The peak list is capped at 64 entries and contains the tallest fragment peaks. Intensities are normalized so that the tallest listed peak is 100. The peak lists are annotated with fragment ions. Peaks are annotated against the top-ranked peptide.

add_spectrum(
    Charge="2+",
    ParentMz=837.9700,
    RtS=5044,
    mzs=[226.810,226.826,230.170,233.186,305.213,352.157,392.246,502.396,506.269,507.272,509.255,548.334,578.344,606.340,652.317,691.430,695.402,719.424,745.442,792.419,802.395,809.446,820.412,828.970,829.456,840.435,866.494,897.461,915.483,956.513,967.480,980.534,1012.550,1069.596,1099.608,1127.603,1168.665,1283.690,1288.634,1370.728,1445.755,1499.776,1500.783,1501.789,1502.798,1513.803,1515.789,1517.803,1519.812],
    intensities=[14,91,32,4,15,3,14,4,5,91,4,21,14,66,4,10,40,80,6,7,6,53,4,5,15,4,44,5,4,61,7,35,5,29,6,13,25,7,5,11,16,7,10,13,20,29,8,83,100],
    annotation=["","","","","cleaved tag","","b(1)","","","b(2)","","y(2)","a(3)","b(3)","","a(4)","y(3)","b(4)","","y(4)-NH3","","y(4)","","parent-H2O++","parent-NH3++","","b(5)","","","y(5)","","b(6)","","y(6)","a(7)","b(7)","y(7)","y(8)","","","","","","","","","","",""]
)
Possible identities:
- [+304.2071]-SDVLFNFN[-17.0265]K[+304.2071]: good, 90%
Modifications: a TMTpro tag on the N-terminus, ammonia loss on N8 and a TMTpro tag on K9
Calculated mass: 1673.9274 Da
Intensity explained: 56%
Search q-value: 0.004

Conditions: Proteins were subjected to digestion with trypsin. The data come from Orbitrap Fusion Lumos.